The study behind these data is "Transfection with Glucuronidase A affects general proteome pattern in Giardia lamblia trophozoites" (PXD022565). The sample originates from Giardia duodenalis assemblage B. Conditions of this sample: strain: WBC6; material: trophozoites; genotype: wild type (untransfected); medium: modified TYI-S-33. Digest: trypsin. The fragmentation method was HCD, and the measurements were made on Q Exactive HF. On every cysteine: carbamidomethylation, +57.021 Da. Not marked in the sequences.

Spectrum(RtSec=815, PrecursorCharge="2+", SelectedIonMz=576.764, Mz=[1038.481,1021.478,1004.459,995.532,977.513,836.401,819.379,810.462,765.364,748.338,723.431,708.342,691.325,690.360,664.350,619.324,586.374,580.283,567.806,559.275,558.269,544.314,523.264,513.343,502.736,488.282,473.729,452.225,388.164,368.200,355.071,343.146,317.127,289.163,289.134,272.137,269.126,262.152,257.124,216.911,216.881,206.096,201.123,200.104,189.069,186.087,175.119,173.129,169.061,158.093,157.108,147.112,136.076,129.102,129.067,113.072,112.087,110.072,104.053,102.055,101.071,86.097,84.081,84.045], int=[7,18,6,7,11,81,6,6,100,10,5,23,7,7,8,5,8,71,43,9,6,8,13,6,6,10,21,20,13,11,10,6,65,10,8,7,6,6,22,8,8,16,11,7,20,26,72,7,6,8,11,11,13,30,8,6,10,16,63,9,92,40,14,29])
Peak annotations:
84.05,immonium Q-NH3
101.07,immonium Q
104.05,immonium M
112.09,immonium R-NH3
129.07,int. AG
136.08,immonium Y
157.11,y1-H2O
158.09,y1-NH3
175.12,y1
186.09,int. GQ
189.07,b2
200.10,int. QA
257.12,int. GQA
272.14,y2-NH3
289.13,a3
289.16,y2
317.13,b3
388.16,b4
452.23,y3
523.26,y4
580.28,y5
708.34,y6
748.34,y7-NH3
765.36,y7
819.38,y8-NH3
836.40,y8
1004.46,y10-NH3
1021.48,y10
ID: MGQAGQGAYNR
Certainty: very high, 99%
Calculated mass: 1151.5142 Da | Share of listed intensity explained: 67% | Bond coverage: 10 of 10 | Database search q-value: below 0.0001 | Neutral mass: 1151.513 Da | Residues whose order the peaks leave open: none